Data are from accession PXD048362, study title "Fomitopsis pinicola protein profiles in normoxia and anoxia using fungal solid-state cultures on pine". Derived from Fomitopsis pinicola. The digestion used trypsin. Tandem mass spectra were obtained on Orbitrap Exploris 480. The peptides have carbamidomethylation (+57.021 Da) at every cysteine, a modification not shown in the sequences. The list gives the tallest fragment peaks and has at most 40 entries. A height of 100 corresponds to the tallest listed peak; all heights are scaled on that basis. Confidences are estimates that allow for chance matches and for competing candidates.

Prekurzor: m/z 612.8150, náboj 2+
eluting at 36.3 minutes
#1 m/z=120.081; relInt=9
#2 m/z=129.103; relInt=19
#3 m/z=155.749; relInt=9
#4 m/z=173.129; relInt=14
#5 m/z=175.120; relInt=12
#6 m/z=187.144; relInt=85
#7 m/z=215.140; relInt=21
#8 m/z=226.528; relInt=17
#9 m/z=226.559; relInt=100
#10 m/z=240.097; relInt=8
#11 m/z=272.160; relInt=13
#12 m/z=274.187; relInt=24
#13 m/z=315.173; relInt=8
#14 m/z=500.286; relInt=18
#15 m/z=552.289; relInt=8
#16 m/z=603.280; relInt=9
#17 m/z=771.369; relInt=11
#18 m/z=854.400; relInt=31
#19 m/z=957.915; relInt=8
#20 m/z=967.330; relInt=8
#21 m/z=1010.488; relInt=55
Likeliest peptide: TIGVSNTYDVR
How sure: 0.99
Modifications: none
Explained intensity: 50%
Bonds covered: 5 of 10
Order taken from the database: T1-I2, S5-D9
Annotation: y1 175.120, y2 274.187, y7 854.400, y9 1010.488, b2 215.140, b3 272.160, a2 187.144